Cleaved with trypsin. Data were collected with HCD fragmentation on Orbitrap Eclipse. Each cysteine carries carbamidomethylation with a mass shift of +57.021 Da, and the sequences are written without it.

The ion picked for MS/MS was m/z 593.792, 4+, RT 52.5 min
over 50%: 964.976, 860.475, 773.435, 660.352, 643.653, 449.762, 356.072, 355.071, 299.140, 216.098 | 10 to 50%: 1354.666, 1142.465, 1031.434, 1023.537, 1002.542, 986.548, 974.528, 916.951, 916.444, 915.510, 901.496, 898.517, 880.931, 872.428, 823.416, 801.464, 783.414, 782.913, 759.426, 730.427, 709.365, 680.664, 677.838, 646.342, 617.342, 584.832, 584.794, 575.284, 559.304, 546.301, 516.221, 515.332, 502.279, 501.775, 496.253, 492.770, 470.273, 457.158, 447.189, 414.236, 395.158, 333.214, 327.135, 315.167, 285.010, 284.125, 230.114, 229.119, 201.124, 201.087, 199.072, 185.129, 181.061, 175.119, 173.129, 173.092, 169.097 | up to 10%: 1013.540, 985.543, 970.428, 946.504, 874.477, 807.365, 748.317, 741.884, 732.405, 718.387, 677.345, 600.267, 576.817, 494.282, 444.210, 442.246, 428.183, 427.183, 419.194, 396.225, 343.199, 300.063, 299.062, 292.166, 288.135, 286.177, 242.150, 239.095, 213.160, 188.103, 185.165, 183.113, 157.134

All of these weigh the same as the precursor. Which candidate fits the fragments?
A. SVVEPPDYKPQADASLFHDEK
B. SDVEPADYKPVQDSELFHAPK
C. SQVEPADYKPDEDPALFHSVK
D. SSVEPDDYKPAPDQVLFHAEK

SQVEPADYKPDEDPALFHSVK (C).

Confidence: confident
Ions assigned: [(216.098, "b2"), (643.653, "y17^3"), (449.762, "y8^2"), (964.976, "y17^2"), (898.517, "y8"), (677.838, "y12^2"), (617.342, "y5"), (1354.666, "y12"), (730.427, "y6"), (315.167, "b3"), (284.125, "internal-PAD"), (880.931, "y15^2"), (575.284, "internal-PADYK"), (916.951, "y16^2 13C"), (801.464, "y7"), (199.072, "b2-NH3"), (470.273, "y4"), (447.189, "internal-PADY"), (457.158, "internal-PDED"), (916.444, "y16^2"), (333.214, "y3"), (823.416, "y14^2"), (444.210, "b4"), (741.884, "y13^2"), (1013.540, "y9"), (427.183, "b4-NH3"), (188.103, "a2")]
Further peaks fit a co-eluting peptide: YYTLEEIQK (2+, m/z 593.80): b2 327.135, b3 428.183, y5 646.342, y6 759.426, y7 860.475, y8 1023.537